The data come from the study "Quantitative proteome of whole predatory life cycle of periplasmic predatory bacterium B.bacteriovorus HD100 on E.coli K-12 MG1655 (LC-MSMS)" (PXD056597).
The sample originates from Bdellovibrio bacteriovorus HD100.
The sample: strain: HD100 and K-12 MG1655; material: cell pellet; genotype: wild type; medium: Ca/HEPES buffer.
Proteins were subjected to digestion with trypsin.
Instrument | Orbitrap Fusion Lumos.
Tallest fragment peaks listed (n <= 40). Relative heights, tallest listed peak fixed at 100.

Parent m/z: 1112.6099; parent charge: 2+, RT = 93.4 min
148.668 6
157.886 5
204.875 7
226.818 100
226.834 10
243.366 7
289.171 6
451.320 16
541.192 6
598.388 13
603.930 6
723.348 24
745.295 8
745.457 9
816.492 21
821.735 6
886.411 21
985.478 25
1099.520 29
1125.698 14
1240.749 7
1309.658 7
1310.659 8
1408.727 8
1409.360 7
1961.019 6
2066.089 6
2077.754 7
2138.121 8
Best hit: (tmtpro)-SSEDYVNPLVAFFK(tmtpro)
Assignment confidence: confident
Chemical formula: C92[13C]14H160N18[15N]4O29
Calculated monoisotopic mass: 2223.2073 Da
Protein: DUF58 domain-containing protein (Bd2796, Q6MJI1)
Residues: 273-286
Peak assignments:
451.320 → y1
598.388 → y2
745.457 → y3
816.492 → y4
1125.698 → y7
723.348 → b4
886.411 → b5
985.478 → b6
1099.520 → b7
1309.658 → b9
1408.727 → b10
1310.659 → b9 iso1